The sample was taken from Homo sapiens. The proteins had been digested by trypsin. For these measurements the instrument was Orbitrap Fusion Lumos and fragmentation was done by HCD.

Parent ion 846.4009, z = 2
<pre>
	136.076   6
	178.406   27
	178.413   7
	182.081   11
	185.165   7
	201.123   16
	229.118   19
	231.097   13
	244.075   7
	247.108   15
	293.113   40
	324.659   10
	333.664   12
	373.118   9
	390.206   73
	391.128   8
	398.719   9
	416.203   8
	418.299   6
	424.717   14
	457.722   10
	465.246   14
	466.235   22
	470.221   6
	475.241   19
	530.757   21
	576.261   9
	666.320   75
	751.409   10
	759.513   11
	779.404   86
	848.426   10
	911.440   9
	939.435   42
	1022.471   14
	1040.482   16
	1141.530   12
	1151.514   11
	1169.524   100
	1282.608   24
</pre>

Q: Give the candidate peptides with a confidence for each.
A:
1) (tmtpro)-C(cam)SNLC(cam)TEIVEY (prob. 99%)

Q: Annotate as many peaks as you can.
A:
136.08  immonium Y
182.08  y1
201.12  int(VE-CO)
229.12  int(VE)
231.10  int(TE)
293.11  y2-H2O
373.12  int(C(cam)TE-H2O)
391.13  int(C(cam)TE)
465.25  b1
666.32  b3
751.41  a4
779.40  b4
911.44  a5
939.44  b5
1022.47  b6-H2O
1040.48  b6
1141.53  a7
1151.51  b7-H2O
1169.52  b7
1282.61  b8

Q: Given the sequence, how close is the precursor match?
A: Calculated m/z: 846.4006; error: +0.3 ppm.

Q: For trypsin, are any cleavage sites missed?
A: No missed sites.

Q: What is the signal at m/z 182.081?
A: m/z 182.081 represents y1, namely the last residue (Y), charge 1+.